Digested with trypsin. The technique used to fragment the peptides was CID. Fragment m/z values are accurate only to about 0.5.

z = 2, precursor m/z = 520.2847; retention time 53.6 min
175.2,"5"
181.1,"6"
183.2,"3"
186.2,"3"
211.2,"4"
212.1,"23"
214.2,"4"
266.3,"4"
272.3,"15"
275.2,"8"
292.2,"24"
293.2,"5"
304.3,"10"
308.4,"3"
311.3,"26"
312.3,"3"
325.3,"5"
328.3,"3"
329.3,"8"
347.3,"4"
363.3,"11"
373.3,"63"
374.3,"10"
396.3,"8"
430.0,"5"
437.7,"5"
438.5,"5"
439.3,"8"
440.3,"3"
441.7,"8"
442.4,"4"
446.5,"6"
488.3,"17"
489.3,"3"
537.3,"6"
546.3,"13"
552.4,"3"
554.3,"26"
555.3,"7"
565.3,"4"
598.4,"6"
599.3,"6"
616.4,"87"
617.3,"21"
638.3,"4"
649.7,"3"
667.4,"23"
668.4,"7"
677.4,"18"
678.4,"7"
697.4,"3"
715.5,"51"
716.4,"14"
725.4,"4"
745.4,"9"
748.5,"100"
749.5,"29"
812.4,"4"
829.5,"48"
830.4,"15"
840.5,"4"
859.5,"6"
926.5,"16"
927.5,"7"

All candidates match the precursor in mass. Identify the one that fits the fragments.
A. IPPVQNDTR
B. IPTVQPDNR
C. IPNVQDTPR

C = IPNVQDTPR. Matched ions (b and y): 6 for A, 5 for B and 13 for C.

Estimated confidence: probable
Peaks accounted for:
  616.4 y5
  373.3 y3
  715.5 y6
  829.5 y7
  667.4 b6
  617.3 y5 M+1
  488.3 y4
  926.5 y8
  830.4 y7 M+1
  272.3 y2
  716.4 y6 M+1
  374.3 y3 M+1
  396.3 a4
  668.4 b6 M+1
  927.5 y8 M+1
  598.4 y5-H2O
  325.3 b3
  175.2 y1
  812.4 y7-NH3
  211.2 b2
  552.4 b5
  697.4 y6-H2O
  489.3 y4 M+1
  183.2 a2